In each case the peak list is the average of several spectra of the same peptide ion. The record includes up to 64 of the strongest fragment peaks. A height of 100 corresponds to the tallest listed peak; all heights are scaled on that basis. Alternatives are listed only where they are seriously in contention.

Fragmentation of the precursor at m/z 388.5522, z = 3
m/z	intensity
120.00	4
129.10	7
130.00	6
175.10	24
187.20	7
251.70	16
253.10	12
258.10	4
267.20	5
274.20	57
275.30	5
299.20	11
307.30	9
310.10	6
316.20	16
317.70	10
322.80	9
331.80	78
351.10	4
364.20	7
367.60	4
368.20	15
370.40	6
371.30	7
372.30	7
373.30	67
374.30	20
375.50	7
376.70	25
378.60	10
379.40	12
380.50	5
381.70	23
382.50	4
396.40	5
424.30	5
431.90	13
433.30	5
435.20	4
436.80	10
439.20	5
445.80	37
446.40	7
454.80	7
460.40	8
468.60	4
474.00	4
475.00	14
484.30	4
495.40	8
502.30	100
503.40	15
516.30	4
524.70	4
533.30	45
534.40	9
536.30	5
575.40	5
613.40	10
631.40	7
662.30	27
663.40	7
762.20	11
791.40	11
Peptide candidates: {"KVASFEEVVR": "99%"}
Formula: C52H86N14O16
Cleavages seen: 6 of 9
Protein: D-amino-acid oxidase (Dao, O35078)
Location: 162-171
Protein's organism: Rattus norvegicus
Order not shown by the fragments: K1-A3, S4-F5
Fragment matches: {"120.00": "immonium F", "175.10": "y1", "251.70": "y4^2+", "267.20": "b5^2+", "274.20": "y2", "299.20": "b3", "307.30": "y5-H2O^2+", "316.20": "y5^2+", "322.80": "b6-H2O^2+", "331.80": "b6^2+", "368.20": "b4-H2O", "373.30": "y3", "374.30": "y3 isotope", "433.30": "y7^2+", "436.80": "b8-H2O^2+", "445.80": "b8^2+", "484.30": "y4-H2O", "495.40": "b9^2+", "502.30": "y4", "503.40": "y4 isotope", "516.30": "b5-NH3", "533.30": "b5", "534.40": "b5 isotope", "631.40": "y5", "662.30": "b6", "663.40": "b6 isotope", "791.40": "b7"}

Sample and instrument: The sample material stems from Rattus norvegicus. These are CID spectra. MS2 resolution: low (0.5 m/z tolerance).